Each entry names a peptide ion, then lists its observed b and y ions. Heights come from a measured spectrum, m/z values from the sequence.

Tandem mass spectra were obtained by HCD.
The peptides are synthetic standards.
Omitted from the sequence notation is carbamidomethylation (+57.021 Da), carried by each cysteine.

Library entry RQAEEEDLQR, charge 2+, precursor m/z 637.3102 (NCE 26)
175.119 21 y1
285.167 2 b2
303.178 1 y2
356.204 1 b3
416.262 100 y3
429.683 3 b7++
485.247 11 b4
486.225 1 b8++
531.289 11 y4
550.254 3 b9++
614.289 12 b5
660.331 10 y5
743.332 12 b6
789.374 8 y6
858.359 80 b7
971.443 9 b8
989.453 3 y8
1099.501 17 b9
1117.512 12 y9

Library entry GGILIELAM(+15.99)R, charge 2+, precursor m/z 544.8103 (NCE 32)
115.050 1 b2
175.119 8 y1
228.134 91 b3
322.154 6 y2
341.218 45 b4
374.705 2 y6++
393.191 21 y3
431.247 2 y7++
454.302 5 b5
487.789 1 y8++
506.276 30 y4
583.345 4 b6
635.318 100 y5
696.429 1 b7
748.402 83 y6
861.486 31 y7

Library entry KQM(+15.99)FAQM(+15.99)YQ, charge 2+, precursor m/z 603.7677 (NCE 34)
147.076 100 y1
257.161 3 b2
276.136 3 b4++
310.140 44 y2
311.655 14 b5++
375.684 29 b6++
404.196 11 b3
449.202 34 b7++
457.175 6 y3
551.265 14 b4
622.302 26 b5
750.360 50 b6
897.396 35 b7
1060.459 6 b8